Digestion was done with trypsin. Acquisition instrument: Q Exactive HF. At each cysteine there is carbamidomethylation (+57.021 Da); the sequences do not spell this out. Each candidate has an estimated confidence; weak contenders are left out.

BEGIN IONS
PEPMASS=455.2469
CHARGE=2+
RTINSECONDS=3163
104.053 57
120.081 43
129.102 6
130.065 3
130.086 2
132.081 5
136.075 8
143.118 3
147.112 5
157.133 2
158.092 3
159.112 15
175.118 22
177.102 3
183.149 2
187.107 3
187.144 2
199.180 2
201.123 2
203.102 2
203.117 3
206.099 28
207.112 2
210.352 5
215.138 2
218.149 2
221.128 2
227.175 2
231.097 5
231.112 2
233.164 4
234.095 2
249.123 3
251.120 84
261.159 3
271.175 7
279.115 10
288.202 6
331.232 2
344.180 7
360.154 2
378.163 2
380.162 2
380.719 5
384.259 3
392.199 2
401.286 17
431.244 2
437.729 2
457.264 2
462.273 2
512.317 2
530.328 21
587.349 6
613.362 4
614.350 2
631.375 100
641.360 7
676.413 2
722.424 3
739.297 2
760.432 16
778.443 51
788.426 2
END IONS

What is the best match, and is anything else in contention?
MFTELLR, probability 99%

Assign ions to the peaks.
y(1) = 175.12, y(2) = 288.20, y(3) = 401.29, y(4) = 530.33, y(5) = 631.38, y(6) = 778.44, b(2) = 279.12, b(3) = 380.16, y(1)-NH3 = 158.09, y(2)-NH3 = 271.18, y(3)-NH3 = 384.26, y(4)-H2O = 512.32, y(5)-H2O = 613.36, y(5)-NH3 = 614.35, y(6)-H2O = 760.43, y(6)-H2O^2 = 380.72, a(2) = 251.12, internal LL-CO = 199.18, internal TE-CO = 203.10, internal FT-CO = 221.13, internal LL = 227.18, internal TE = 231.10, internal FT-H2O = 231.11, internal FT = 249.12, internal TEL = 344.18, internal FTE-H2O = 360.15, internal FTE = 378.16, internal TELL = 457.26, imm. M = 104.05, imm. F = 120.08

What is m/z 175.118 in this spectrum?
m/z 175.118 is due to y(1), that is, the last residue (R), charge 1+.